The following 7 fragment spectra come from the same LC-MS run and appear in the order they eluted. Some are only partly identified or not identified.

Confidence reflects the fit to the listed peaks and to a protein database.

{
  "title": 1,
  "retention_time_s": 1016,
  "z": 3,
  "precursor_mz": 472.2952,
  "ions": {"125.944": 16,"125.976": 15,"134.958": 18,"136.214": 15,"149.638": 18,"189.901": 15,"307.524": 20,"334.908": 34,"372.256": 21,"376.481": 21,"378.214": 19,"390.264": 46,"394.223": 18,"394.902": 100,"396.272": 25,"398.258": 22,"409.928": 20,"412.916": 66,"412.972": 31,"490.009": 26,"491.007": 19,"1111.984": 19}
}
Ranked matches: none found

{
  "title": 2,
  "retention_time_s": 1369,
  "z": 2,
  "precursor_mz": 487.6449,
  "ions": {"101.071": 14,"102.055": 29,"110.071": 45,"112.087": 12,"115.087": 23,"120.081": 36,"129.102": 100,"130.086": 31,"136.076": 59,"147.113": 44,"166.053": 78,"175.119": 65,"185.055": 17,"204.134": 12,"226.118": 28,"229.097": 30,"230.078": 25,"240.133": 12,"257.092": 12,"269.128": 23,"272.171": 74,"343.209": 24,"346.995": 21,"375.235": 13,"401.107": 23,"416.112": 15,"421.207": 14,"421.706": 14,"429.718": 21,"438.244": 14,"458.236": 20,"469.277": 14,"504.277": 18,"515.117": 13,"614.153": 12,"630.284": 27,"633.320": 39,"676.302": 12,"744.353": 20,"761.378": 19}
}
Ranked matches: none found

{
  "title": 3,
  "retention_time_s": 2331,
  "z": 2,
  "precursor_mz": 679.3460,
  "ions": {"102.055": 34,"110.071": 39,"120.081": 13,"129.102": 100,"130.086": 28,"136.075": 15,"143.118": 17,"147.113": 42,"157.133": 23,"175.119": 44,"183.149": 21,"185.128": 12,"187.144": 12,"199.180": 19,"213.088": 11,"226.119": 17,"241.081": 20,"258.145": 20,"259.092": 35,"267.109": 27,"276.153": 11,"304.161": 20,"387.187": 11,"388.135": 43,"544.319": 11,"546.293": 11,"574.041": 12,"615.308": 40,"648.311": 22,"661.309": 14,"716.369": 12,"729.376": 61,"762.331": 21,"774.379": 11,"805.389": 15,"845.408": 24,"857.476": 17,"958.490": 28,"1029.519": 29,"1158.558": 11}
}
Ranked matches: none found

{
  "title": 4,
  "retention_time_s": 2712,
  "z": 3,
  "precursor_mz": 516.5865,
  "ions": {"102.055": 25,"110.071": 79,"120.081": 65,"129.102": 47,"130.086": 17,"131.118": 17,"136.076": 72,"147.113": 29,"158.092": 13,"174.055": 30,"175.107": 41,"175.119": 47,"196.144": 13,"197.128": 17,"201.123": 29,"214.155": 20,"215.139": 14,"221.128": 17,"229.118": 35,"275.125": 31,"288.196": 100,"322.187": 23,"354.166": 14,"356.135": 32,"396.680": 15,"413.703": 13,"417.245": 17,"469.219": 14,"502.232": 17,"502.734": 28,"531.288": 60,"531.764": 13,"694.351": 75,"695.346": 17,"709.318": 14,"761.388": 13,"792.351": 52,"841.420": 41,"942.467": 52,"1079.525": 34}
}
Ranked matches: {"LGFSNSNPAQDLER": "55%"}
Peak assignments:
y1	175.119
y3	417.245
y8	942.467
y1-NH3	158.092
y13-NH3^2+	709.318
b5-NH3	502.232
Imm-E	102.055
Imm-F	120.081

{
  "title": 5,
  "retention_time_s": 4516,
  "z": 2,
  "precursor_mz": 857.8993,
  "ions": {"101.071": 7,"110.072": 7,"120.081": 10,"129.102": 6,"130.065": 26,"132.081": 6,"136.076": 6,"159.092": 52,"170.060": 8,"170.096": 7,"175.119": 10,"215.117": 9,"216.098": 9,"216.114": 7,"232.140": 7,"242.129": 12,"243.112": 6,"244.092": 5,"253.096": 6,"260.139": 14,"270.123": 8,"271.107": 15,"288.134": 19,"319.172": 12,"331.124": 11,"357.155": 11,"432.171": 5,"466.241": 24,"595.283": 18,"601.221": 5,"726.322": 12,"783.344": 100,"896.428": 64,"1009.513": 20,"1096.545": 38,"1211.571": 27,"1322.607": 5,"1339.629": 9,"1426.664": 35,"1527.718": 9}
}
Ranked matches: none found

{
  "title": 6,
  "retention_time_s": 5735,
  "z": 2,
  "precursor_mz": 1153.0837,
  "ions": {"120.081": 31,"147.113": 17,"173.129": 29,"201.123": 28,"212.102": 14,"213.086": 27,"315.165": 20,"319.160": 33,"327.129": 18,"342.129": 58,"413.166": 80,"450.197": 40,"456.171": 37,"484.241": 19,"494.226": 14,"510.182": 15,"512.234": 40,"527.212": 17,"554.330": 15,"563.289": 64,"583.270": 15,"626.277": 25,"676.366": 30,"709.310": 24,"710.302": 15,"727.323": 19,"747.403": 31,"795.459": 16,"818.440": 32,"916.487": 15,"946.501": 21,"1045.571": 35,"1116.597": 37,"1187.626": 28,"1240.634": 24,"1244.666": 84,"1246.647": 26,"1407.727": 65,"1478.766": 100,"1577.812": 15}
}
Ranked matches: unidentified

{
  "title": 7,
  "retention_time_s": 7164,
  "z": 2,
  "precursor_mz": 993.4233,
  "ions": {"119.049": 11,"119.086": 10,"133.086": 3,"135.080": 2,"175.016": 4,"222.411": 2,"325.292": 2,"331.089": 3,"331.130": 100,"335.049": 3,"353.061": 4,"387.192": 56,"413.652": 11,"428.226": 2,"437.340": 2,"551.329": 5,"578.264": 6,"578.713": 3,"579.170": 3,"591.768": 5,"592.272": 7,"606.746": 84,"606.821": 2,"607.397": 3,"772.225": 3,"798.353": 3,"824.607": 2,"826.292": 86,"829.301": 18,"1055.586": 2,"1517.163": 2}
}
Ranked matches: no peptide assigned

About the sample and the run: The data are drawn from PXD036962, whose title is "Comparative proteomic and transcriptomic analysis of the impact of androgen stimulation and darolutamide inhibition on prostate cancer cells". The sample originates from Homo sapiens. Sample details: strain: VCaP; material: prostate cancer cell line. Digested with trypsin. Precursors were fragmented using HCD; instrument: Q Exactive Plus.